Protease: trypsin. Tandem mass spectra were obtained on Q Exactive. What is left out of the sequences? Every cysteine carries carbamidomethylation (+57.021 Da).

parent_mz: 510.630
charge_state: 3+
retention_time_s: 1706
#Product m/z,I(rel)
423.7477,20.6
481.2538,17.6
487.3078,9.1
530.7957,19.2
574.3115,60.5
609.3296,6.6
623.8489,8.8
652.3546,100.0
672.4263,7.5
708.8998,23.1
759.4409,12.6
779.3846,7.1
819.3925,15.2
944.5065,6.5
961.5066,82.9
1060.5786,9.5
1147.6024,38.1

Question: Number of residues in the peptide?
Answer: Length: 15 residues.

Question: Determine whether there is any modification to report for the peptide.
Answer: The answer is no.

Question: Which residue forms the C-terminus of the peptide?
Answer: R (arginine).

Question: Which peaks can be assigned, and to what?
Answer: 487.31 y4; 672.43 y6 +GK; 759.44 y7 +S; 423.75 y8^2 +S; 961.51 y9 +D; 481.25 y9^2; 1060.58 y10 +V; 530.80 y10^2; 1147.60 y11 +S; 574.31 y11^2; 623.85 y12^2 +V; 652.35 y13^2 +G; 708.90 y14^2 +I

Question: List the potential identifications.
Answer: IIGVSVDSSGKQALR
Estimated probability: 0.99